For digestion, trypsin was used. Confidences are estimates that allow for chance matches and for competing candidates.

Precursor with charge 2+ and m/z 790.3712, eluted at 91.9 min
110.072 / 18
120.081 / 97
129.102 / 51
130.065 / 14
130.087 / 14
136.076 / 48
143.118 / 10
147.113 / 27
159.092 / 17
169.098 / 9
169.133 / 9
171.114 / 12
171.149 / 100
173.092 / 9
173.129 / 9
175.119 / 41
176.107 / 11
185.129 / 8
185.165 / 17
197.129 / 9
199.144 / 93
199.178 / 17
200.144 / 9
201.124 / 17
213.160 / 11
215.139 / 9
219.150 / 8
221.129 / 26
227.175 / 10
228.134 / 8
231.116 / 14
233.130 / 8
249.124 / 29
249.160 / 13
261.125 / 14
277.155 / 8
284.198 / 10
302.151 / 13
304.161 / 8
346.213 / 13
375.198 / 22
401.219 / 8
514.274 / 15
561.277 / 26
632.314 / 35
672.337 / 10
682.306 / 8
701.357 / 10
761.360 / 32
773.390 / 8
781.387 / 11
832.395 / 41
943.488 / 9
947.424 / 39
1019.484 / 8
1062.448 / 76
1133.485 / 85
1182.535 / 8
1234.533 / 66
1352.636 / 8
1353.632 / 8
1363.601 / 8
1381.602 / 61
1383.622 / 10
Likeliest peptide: VVFTADDAEAWAER, very strong
PTMs: none | Formula: C70H102N18O24 | Calculated monoisotopic mass: 1578.7314 Da | Precursor error: -2.3 ppm | Intensity explained: 63% | Bond coverage: 12 of 13
Annotation: 171.149 = a2; 120.081 = immonium F; 199.144 = b2; 1133.485 = y10; 1062.448 = y9; 1234.533 = y11; 1381.602 = y12; 832.395 = y7; 175.119 = y1; 947.424 = y8; 632.314 = y5; 761.360 = y6; 249.124 = internal-FT; 221.129 = internal-FT-CO; 561.277 = y4; 375.198 = y3; 159.092 = immonium W; 346.213 = b3; 173.092 = internal-TA; 304.161 = y2; 682.306 = y12-H2O++; 1363.601 = y12-H2O